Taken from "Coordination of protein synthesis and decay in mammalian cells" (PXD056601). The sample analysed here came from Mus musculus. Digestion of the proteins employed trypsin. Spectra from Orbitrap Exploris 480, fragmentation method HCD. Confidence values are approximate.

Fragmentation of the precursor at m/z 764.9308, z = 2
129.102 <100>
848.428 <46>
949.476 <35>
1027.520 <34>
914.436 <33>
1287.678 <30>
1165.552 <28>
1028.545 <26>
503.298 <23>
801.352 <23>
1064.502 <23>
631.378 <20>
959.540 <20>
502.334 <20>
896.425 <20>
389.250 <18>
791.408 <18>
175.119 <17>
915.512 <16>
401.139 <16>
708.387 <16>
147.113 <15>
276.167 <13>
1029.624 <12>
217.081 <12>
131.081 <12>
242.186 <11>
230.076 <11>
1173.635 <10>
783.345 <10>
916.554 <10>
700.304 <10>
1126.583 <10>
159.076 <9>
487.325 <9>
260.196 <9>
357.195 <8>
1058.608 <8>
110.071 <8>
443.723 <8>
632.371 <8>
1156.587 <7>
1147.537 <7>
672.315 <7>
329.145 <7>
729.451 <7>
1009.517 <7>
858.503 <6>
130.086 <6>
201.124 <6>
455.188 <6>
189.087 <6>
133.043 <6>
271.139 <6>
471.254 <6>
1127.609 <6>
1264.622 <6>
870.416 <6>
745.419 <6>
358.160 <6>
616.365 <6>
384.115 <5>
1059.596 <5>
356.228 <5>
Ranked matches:
- IKNDVTELENLIK [confident]
Modifications: none; Elemental formula: C67H117N17O23; Calculated mass: 1527.8508 Da; Mass error: -2.5 ppm; Backbone bonds with an ion: 11 of 12; From protein: Swi5-dependent recombination DNA repair protein 1 homolog (Sfr1, Q8BP27); Stretches of unproven order: T6-E7
Ions assigned: 147.11 is y1, 260.20 is y2, 487.33 is y4, 616.37 is y5, 729.45 is y6, 959.54 is y8, 1058.61 is y9, 1173.64 is y10, 1287.68 is y11, 708.39 is y12²⁺, 242.19 is b2, 356.23 is b3, 471.25 is b4, 1156.59 is b10, 129.10 is y1-H2O, 130.09 is y1-NH3
Looks chimeric with: SAQFEHTLLVTDTGC(+57.02)EILTR, charge 3, m/z 764.38; its peaks: 159.08 is b2, 175.12 is y1, 276.17 is y2, 389.25 is y3, 502.33 is y4, 631.38 is y5, 700.30 is b6, 791.41 is y6, 801.35 is b7, 848.43 is y7, 914.44 is b8, 949.48 is y8, 1027.52 is b9, 1064.50 is y9, 1126.58 is b10, 1165.55 is y10, 1264.62 is y11